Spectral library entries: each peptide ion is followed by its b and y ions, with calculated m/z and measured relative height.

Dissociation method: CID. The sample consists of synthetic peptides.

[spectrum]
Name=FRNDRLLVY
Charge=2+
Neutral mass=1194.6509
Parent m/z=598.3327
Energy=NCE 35
# m/z (Th)  int  Ion
182.081  5  y1
281.150  7  y2
304.177  6  b2
332.213  1  y5++
345.178  15  b5++
389.727  1  y6++
394.234  2  y3
401.720  9  b6++
418.220  8  b3
458.262  40  b7++
507.318  33  y4
507.796  100  b8++
524.799  13  y8++
533.247  60  b4
663.419  48  y5
689.348  3  b5
778.446  6  y6
802.432  1  b6
892.489  20  y7
915.516  2  b7
1014.584  3  b8

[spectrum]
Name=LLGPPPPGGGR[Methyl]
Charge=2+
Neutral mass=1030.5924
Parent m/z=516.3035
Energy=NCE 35
# m/z (Th)  int  Ion
227.175  5  b2
277.656  3  y6++
284.197  2  b3
326.182  16  y7++
374.709  66  y8++
381.250  2  b4
403.219  100  y9++
457.252  2  y5
459.761  6  y10++
478.302  2  b5
554.305  9  y6
651.357  26  y7
748.410  5  y8
805.432  22  y9

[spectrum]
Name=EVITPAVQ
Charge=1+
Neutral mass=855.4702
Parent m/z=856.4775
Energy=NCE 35
# m/z (Th)  int  Ion
246.145  2  y2
414.235  90  y4
443.250  4  b4
515.282  25  y5
611.340  16  b6
628.366  12  y6
710.408  100  b7

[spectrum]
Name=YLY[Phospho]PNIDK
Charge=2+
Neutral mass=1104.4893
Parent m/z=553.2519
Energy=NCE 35
# m/z (Th)  int  Ion
262.140  5  y2
277.155  14  b2
375.224  2  y3
415.178  2  y6++
471.720  19  y7++
489.267  2  y4
520.184  58  b3
586.320  68  y5
731.280  2  b5
829.349  100  y6
844.364  7  b6
942.433  9  y7
959.391  7  b7

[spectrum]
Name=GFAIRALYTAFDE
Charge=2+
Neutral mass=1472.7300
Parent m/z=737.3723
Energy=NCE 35
# m/z (Th)  int  Ion
263.087  19  y2
276.134  2  b3
389.218  2  b4
410.156  26  y3
481.193  20  y4
497.279  4  b9++
532.798  14  b10++
543.267  2  y9++
545.319  16  b5
582.241  53  y5
599.809  5  y10++
606.332  40  b11++
616.357  22  b6
635.327  8  y11++
663.846  49  b12++
708.862  11  y12++
729.441  68  b7
745.304  18  y6
858.388  12  y7
892.504  100  b8
929.425  11  y8
993.552  42  b9
1064.589  55  b10
1085.526  7  y9
1198.610  3  y10
1211.657  41  b11
1326.684  3  b12

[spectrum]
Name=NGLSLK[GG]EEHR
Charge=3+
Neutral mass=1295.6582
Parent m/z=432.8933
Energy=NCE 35
# m/z (Th)  int  Ion
156.593  2  y2++
172.072  7  b2
175.119  5  y1
221.114  2  y3++
285.156  18  b3
312.178  5  y2
364.208  2  b6++
372.188  4  b4
406.704  20  y5++
441.220  4  y3
463.246  18  y6++
485.272  4  b5
493.251  20  b8++
506.762  100  y7++
561.781  6  b9++
563.304  46  y8++
570.263  8  y4
591.815  51  y9++

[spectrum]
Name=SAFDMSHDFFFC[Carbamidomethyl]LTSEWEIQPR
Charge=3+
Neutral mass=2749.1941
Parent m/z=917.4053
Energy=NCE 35
# m/z (Th)  int  Ion
272.172  8  y2
388.655  2  b7++
400.230  12  y3
446.169  2  b8++
513.314  9  y4
522.759  3  y8++
552.212  2  b5
573.283  2  y9++
629.825  2  y10++
639.244  5  b6
642.357  10  y5
666.771  3  b11++
709.840  1  y11++
746.787  5  b12++
776.303  4  b7
783.375  2  y12++
803.329  7  b13++
828.436  19  y6
853.853  11  b14++
856.909  7  y13++
891.330  7  b8
897.369  4  b15++
957.479  6  y7
961.890  6  b16++
987.956  3  y15++
1038.399  5  b9
1044.511  6  y8
1054.929  11  b17++
1056.486  3  y16++
1100.002  4  y17++
1119.451  21  b18++
1145.559  6  y9
1165.522  2  y18++
1175.993  53  b19++
1185.467  4  b10
1223.036  2  y19++
1240.022  100  b20++
1258.643  3  y10
1288.548  1  b21++
1296.570  12  y20++
1332.535  5  b11
1492.566  3  b12
1605.650  5  b13

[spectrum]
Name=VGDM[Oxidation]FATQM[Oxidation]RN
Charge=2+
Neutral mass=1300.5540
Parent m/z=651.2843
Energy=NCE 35
# m/z (Th)  int  Ion
272.124  22  b3
289.162  17  y2
419.159  22  b4
436.197  37  y3
442.208  5  y7++
515.726  31  y8++
564.256  55  y4
566.228  31  b5
573.239  46  y9++
585.258  95  b10++
601.750  42  y10++
637.265  52  b6
665.304  100  y5
736.341  75  y6
738.313  14  b7
866.371  17  b8
883.409  45  y7
1013.407  9  b9
1030.444  8  y8

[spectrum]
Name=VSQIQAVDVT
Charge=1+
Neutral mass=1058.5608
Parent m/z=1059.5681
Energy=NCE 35
# m/z (Th)  int  Ion
556.309  2  b5
627.346  8  b6
632.325  3  y6
726.414  21  b7
841.441  21  b8
940.510  100  b9

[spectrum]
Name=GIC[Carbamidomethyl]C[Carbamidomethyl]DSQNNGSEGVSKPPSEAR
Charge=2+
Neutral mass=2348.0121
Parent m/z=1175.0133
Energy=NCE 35
# m/z (Th)  int  Ion
559.283  4  y5
578.801  1  y11++
606.201  2  b5
656.336  100  y6
764.871  1  y15++
784.431  7  y7
821.292  2  b7
871.463  15  y8
872.416  29  y17++
970.532  3  y9
1027.553  13  y10
1049.378  2  b9
1089.961  2  y20++
1106.399  1  b10
1156.596  3  y11
1193.431  1  b11
1243.628  2  y12
1300.649  6  y13
1322.474  2  b12
1414.692  3  y14
1478.563  3  b14
1528.735  2  y15
1565.595  1  b15
1693.690  7  b16
1743.826  2  y17

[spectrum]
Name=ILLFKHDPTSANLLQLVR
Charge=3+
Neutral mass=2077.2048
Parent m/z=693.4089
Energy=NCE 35
# m/z (Th)  int  Ion
227.175  11  b2
274.187  5  y2
340.259  5  b3
387.271  10  y3
428.274  2  y7++
434.258  5  b7++
463.793  2  y8++
482.784  1  b8++
487.328  3  b4
515.330  40  y4
533.308  7  b9++
557.833  2  y10++
576.824  5  b10++
606.359  62  y11++
612.343  31  b11++
615.423  4  b5
628.414  64  y5
663.872  1  y12++
669.364  25  b12++
725.906  32  b13++
732.402  9  y13++
741.498  19  y6
752.482  2  b6
782.448  18  b14++
796.449  11  y14++
846.478  7  b15++
855.541  30  y7
867.509  39  b7
869.984  19  y15++
903.020  16  b16++
926.578  100  y8
952.554  19  b17++
964.561  3  b8
983.068  8  y17++
1013.610  16  y9
1065.609  2  b9
1114.658  3  y10
1152.641  1  b10
1211.711  8  y11
1223.678  2  b11
1326.738  1  y12
1337.721  1  b12